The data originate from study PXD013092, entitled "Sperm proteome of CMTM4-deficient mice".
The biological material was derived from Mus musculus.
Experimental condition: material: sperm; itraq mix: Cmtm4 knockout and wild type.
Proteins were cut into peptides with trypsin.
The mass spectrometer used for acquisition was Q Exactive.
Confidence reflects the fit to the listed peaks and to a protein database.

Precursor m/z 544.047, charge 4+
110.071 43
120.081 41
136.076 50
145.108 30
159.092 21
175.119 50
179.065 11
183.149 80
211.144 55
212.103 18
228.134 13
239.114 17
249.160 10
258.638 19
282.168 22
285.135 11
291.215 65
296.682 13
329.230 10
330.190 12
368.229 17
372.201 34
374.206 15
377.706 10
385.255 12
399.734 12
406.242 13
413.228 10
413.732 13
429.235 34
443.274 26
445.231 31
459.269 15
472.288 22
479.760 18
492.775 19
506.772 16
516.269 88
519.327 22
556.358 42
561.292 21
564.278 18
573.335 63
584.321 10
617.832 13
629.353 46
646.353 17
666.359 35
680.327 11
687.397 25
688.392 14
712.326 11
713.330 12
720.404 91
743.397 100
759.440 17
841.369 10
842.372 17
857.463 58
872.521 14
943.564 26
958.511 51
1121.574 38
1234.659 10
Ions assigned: y1 = 175.119, y3 = 385.255, y4 = 472.288, y5 = 573.335, y6 = 720.404, y7 = 857.463, y7++ = 429.235, y8 = 958.511, y8++ = 479.760, y9 = 1121.574, y9++ = 561.292, y10 = 1234.659, y10++ = 617.832, y11++ = 666.359, b1 = 282.168, b2 = 445.231, b3 = 516.269, b3++ = 258.638, b4 = 629.353, b5 = 743.397, b5++ = 372.201, y3-NH3 = 368.229, y4-NH3++ = 228.134, PL-CO internal = 183.149, PL internal = 211.144, TH internal = 239.114, HF internal = 285.135, PLY internal = 374.206, imm(H) = 110.071, imm(F) = 120.081, imm(Y) = 136.076, cleaved tag = 145.108
Peptide candidates:
1. (+144.10)-HYALNVPLYTHFTSPIR: confident, 99%
PTMs: an iTRAQ 4-plex tag on the N-terminus
Molecular formula: C100[13C]3H153N26[15N]O25
Calculated mass: 2172.1602 Da
Matched intensity: 69%
Backbone bonds with an ion: 15 of 16
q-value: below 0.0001
Protein's organism: Mus musculus
Measured neutral mass: 2172.159 Da
Order not shown by the fragments: P15-I16